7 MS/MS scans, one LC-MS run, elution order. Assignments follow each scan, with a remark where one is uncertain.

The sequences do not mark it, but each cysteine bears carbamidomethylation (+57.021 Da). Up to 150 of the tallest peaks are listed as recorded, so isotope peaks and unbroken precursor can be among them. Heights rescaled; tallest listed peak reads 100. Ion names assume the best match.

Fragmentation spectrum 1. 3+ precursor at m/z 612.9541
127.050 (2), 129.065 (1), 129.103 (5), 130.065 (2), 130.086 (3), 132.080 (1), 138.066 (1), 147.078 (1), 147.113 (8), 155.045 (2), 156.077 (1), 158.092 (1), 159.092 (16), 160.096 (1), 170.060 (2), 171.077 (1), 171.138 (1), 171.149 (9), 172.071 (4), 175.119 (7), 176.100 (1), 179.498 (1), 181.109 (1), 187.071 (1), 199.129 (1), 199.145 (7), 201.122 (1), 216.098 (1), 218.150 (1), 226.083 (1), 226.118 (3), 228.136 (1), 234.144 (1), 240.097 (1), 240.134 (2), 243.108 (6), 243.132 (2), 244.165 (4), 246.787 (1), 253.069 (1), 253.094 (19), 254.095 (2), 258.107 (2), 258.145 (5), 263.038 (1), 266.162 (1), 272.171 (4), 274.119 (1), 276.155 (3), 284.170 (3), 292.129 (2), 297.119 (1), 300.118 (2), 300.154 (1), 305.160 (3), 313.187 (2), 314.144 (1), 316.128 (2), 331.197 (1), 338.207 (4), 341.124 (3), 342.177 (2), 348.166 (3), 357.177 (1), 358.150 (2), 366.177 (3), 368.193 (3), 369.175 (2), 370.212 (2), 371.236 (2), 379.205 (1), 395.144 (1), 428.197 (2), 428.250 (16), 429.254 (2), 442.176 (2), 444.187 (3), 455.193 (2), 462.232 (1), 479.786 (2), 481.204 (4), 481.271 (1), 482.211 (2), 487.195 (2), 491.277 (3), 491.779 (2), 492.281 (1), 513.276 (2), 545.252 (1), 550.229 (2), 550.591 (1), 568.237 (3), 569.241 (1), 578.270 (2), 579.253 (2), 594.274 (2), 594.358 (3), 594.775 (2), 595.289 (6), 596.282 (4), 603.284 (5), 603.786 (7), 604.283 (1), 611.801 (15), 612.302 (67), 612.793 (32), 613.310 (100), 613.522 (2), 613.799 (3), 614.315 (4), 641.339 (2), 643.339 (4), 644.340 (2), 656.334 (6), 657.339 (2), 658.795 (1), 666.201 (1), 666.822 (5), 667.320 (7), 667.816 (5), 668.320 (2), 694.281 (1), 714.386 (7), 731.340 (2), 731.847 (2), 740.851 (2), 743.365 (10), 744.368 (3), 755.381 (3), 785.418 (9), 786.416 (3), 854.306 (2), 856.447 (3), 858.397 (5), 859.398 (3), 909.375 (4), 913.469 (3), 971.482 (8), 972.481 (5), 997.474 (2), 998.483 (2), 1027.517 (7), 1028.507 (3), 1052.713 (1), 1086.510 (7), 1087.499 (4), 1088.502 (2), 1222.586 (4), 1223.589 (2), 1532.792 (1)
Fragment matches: 147.11 = y1, 284.17 = y2, 513.28 = y4, 641.34 = y5, 755.38 = y6, 997.47 = y8, 1222.59 = y10, 172.07 = b2, 358.15 = b3, 487.20 = b4, 129.10 = y1-H2O, 130.09 = y1-NH3, 266.16 = y2-H2O, 603.28 = y10-NH3 2+, 666.82 = y11-H2O 2+, 667.32 = y11-NH3 2+, 731.34 = y12-H2O 2+, 155.05 = b2-NH3, 341.12 = b3-NH3, 694.28 = b6-H2O, 444.19 = int. WEQ, 159.09 = imm(W), 160.10 = imm(W) isotope, 667.82 = y11-NH3 2+ isotope, 668.32 = y11-NH3 2+ 2nd isotope, 731.85 = y12-H2O 2+ isotope, 998.48 = y8 isotope, 1223.59 = y10 isotope
Candidate peptides:
1. GNWEQPQNQNQTQHK [high]
Likely interfering peptide: HDIDSPPASER/2 at m/z 612.28, with 175.12 = y1, 253.09 = b2, 366.18 = b3, 462.23 = y4, 481.20 = b4, 568.24 = b5, 656.33 = y6, 743.37 = y7, 858.40 = y8, 971.48 = y9, 1086.51 = y10

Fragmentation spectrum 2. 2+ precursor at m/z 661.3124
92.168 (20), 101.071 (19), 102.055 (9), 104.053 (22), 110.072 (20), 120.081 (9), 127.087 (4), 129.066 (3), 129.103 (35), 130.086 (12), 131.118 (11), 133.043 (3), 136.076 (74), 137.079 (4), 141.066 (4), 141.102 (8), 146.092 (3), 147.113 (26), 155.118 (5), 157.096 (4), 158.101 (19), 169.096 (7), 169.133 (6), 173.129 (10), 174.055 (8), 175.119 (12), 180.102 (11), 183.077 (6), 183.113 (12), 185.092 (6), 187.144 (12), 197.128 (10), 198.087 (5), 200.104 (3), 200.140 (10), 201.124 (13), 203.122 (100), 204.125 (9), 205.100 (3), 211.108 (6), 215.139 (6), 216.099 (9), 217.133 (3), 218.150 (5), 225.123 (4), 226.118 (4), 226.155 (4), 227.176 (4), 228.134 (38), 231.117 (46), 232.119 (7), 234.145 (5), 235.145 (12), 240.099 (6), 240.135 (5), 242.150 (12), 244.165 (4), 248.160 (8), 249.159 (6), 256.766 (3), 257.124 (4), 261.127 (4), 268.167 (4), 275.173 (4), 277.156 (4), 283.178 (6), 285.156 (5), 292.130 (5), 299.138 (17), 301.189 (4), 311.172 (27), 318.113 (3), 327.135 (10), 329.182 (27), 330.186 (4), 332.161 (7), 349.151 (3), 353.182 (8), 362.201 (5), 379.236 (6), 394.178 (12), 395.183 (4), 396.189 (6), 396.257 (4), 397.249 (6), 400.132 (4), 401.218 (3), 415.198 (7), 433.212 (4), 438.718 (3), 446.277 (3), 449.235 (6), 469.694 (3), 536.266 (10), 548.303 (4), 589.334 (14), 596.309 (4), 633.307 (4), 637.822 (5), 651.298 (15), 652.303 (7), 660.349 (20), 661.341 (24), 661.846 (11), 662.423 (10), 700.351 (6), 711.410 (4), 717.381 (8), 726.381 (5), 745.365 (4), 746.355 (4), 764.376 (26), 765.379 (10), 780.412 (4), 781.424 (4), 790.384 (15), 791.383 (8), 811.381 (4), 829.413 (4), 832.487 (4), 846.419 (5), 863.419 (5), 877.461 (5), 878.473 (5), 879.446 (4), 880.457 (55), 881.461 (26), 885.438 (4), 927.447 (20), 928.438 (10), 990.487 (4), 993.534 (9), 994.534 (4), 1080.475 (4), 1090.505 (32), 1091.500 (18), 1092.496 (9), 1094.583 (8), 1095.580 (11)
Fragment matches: none made
Candidate peptides: no confident match

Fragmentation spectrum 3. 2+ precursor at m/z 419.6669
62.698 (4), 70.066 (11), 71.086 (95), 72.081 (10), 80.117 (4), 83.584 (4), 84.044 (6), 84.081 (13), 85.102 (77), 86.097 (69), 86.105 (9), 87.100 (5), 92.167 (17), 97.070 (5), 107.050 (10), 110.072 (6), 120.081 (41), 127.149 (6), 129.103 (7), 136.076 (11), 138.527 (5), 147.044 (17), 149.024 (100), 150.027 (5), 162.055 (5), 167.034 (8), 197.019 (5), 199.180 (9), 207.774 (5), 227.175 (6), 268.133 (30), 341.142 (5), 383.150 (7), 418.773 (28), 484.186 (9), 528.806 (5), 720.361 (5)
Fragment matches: 84.04 = imm(E-H2O), 84.08 = imm(K-NH3)
Candidate peptides:
1. KEM[Oxidation]GDEN [low]

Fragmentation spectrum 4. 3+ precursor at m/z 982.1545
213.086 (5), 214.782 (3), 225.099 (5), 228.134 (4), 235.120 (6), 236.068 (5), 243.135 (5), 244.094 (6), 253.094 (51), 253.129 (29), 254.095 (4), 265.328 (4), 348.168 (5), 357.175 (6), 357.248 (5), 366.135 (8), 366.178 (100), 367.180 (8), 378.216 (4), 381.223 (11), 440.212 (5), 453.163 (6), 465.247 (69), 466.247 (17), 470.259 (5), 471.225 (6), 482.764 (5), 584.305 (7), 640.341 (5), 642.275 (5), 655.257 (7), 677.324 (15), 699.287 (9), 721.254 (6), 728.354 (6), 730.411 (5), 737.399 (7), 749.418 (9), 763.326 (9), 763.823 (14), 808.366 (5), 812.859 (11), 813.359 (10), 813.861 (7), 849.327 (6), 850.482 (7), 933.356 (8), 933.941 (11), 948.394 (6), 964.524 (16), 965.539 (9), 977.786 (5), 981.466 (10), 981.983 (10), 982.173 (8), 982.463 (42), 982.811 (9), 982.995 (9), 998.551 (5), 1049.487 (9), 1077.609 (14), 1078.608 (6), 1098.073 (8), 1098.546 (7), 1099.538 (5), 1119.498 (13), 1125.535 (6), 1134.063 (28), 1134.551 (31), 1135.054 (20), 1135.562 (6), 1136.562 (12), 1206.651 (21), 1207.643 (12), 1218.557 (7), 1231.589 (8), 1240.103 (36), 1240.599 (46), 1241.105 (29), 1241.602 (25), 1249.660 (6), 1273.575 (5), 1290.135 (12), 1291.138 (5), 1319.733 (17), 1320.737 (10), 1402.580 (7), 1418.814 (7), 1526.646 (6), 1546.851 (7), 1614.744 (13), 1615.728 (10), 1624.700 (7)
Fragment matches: none made
Candidate peptides: no reliable match

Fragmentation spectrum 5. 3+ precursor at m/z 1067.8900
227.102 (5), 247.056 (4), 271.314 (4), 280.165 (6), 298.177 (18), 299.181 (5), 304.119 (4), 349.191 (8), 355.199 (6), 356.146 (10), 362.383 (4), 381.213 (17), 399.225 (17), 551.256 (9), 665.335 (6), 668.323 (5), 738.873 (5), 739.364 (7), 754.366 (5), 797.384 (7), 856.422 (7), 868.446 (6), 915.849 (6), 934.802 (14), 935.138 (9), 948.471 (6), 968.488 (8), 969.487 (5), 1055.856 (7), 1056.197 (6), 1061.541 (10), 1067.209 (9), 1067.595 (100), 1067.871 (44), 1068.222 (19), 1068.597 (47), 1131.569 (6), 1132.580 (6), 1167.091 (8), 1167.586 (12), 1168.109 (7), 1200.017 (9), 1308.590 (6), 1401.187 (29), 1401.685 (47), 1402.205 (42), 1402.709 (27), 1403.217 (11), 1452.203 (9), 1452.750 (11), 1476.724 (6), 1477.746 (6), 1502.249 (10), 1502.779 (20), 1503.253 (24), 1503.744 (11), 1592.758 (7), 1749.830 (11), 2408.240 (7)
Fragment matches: none made
Candidate peptides: none found

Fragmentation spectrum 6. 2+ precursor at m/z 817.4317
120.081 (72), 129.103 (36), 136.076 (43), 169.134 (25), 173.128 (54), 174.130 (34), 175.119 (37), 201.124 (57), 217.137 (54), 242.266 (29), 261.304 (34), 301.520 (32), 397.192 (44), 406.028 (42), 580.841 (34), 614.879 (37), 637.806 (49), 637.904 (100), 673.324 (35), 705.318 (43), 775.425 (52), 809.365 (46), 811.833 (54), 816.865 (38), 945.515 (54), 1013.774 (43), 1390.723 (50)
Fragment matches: none made
Candidate peptides: no reliable match

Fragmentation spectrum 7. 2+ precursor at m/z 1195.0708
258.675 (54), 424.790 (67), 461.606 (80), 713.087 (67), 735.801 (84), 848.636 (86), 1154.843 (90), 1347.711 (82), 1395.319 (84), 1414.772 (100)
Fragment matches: 1347.71 = y12
Candidate peptides:
1. DLAALCTCHSVVCLSAKQAER [very low]

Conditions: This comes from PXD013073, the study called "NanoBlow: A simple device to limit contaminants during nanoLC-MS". organism=Mus musculus. Conditions of this sample: material: brain tryptic digest; dose: 100 ng peptide injected. The protein sample was treated with trypsin for digestion. Spectra from Q Exactive, fragmentation method HCD.